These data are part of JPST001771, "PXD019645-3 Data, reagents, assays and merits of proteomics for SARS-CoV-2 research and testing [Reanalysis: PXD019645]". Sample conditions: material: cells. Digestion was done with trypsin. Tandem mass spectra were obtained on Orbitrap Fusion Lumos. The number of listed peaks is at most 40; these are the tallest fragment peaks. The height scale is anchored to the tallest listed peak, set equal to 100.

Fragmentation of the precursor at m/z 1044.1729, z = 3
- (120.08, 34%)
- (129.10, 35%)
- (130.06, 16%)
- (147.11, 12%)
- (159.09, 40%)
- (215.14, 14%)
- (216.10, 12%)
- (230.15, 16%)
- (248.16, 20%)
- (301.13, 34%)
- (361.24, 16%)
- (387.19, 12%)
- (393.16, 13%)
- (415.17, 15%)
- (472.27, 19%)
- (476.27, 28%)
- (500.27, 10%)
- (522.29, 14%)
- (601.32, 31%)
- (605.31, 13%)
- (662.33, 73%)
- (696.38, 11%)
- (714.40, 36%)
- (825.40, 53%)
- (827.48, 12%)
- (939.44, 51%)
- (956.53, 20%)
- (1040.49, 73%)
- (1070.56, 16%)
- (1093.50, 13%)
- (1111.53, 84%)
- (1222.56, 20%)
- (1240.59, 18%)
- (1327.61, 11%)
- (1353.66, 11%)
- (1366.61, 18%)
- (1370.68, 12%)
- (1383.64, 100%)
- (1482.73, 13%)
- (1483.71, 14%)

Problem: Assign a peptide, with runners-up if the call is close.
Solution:
1. LTKEEILENWNMFVGSQATNYGEDLTK - 0.99

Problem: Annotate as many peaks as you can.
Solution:
- 120.08: F immonium
- 129.10: y1-18
- 147.11: y1
- 159.09: W immonium
- 215.14: b2
- 216.10: internal SQ
- 230.15: y2-18
- 248.16: y2
- 301.13: internal NW
- 361.24: y3
- 387.19: internal KEE
- 393.16: internal NMF
- 415.17: internal NWN
- 472.27: b4
- 476.27: y4
- 500.27: internal KEEI
- 601.32: b5
- 605.31: y5
- 662.33: y6
- 696.38: b6-18
- 714.40: b6
- 825.40: y7
- 827.48: b7
- 939.44: y8
- 956.53: b8
- 1040.49: y9
- 1070.56: b9
- 1093.50: y10-18
- 1111.53: y10
- 1222.56: y11-17
- 1353.66: b11-17
- 1366.61: y13-17
- 1370.68: b11
- 1383.64: y13
- 1483.71: b12-18

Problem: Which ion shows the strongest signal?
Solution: The signal at m/z 1383.64 is annotated y13: the last 13 residues (GSQATNYGEDLTK), charge 1+.